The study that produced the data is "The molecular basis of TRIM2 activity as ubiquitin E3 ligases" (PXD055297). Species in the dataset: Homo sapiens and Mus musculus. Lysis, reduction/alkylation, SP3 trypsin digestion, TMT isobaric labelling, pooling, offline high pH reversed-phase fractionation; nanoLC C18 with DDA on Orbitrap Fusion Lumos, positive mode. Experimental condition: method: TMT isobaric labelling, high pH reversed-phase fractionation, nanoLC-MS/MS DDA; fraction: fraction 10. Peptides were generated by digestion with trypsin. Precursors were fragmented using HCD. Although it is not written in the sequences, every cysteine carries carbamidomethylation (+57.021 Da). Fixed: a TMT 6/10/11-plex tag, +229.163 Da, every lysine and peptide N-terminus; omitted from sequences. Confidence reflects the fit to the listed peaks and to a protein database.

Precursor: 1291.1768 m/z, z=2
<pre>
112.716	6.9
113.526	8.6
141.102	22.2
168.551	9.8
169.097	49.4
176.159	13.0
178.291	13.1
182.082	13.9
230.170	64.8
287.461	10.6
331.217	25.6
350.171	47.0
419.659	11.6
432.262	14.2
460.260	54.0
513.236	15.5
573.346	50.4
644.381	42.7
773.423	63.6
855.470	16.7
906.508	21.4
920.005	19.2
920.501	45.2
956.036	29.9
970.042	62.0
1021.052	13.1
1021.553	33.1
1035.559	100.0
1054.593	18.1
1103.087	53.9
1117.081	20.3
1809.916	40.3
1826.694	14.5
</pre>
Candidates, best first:
  TELAEPIAIRPTSETVMYPAY [firm, 99%]
Modifications: only the fixed ones; Calculated monoisotopic mass: 2580.3348 Da; Share of listed intensity explained: 42%; Measured neutral mass: 2580.339 Da; Stretches of unproven order: P6-A8, I9-T15, V16-M17, P19-A20
Peak labels: [(182.08, "y1+"), (230.17, "whole tag"), (331.22, "b1+"), (350.17, "y3+"), (432.26, "a2+"), (460.26, "b2+"), (513.24, "y4+"), (573.35, "b3+"), (644.38, "b4+"), (773.42, "b5+"), (920.01, "b15++"), (1054.59, "b8+")]